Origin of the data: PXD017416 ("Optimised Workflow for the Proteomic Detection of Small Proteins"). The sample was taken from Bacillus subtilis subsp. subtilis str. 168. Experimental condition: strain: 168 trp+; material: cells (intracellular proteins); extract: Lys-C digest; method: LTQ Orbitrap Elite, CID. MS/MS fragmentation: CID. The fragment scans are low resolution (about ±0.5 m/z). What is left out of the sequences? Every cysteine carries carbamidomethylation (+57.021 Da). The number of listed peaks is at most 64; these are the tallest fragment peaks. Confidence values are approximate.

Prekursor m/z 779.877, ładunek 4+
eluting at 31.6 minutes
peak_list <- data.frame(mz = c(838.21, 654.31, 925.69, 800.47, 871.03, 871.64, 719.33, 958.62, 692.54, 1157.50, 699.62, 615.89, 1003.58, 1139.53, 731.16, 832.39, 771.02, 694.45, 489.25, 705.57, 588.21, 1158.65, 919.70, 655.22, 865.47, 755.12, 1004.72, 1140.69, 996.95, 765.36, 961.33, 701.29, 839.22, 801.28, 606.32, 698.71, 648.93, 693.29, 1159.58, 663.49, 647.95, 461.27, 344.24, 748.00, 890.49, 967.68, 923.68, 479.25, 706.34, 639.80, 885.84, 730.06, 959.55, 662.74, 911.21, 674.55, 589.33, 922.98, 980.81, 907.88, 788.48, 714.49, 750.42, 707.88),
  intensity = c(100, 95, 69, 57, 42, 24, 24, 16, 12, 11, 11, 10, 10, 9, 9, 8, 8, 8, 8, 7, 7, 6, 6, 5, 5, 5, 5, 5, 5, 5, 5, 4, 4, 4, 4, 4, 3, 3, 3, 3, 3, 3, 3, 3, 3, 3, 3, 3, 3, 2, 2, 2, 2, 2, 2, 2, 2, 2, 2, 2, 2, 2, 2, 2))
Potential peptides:
1. EDVYVLAHDDDRTERLADNTNANTIGAK (confidence 0.99)
Theoretical neutral mass: 3115.4806 Da; Matched intensity: 64%; Cleavages seen: 13 of 27; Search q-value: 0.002; Protein match: General stress protein 17M (yflT, P80241); Location: 29-56; Neutral mass: 3115.479 Da; Residues the ladder does not order: E1-D2, A7-H8, R12-E14, R15-D18, N19-T20, A22-K28
Peak annotations: 344.24 is b3; 588.21 is b5-18; 589.33 is b5-18 13C; 606.32 is b5; 615.89 is y17(3+); 654.31 is y18(3+); 674.55 is y7; 692.54 is y19(3+); 701.29 is b6-18; 719.33 is b6; 730.06 is y14(2+); 731.16 is y20(3+); 788.48 is y8; 800.47 is y22(3+); 838.21 is y23(3+); 871.03 is y24(3+); 958.62 is y26(3+); 1003.58 is y10; 1004.72 is y10 13C; 1139.53 is b10-18; 1140.69 is b10-18 13C; 1157.50 is b10; 1158.65 is b10 13C